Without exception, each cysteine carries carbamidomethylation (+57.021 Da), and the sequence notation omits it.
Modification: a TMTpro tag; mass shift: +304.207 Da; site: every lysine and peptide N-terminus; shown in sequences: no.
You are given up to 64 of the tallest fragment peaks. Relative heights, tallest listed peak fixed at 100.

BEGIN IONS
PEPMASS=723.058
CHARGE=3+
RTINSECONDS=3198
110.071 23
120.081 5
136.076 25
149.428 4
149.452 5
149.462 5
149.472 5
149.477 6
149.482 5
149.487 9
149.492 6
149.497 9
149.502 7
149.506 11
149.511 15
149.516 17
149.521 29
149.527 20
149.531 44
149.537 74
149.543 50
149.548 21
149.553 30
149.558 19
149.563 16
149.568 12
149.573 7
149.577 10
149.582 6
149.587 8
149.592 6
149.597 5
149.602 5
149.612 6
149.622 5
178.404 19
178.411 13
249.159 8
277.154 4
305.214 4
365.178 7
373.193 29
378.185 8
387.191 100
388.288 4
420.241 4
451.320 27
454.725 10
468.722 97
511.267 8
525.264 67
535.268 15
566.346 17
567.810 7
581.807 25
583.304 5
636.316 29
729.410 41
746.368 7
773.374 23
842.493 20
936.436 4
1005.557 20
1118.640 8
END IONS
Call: DDTHYLLYIYDK
Posterior probability: 0.99
Molecular formula: C89[13C]14H153N17[15N]4O29 | Monoisotopic mass: 2166.1494 Da | Explained intensity: 49% | Bond coverage: 11 of 11 | Protein match: Exosome complex component 10 (EXOSC10, Q01780) | Residues: 439-450 | Taxon: Homo sapiens | Order taken from the database: none
Ions assigned:
110.071 immonium H
136.076 immonium Y
249.159 int(YL-CO)
277.154 int(YL)
305.214 whole tag
378.185 b4-H2O++
387.191 b4++
420.241 b1+
451.320 y1+
468.722 b5++
525.264 b6++
535.268 b2+
566.346 y2+
581.807 b7++
636.316 b3+
729.410 y3+
773.374 b4+
842.493 y4+
936.436 b5+
1005.557 y5+
1118.640 y6+

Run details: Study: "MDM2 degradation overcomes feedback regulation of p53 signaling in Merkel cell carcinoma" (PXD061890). Source species: Homo sapiens. Proteins were proteolysed with trypsin. Precursors were fragmented using HCD; instrument: Orbitrap Fusion Lumos.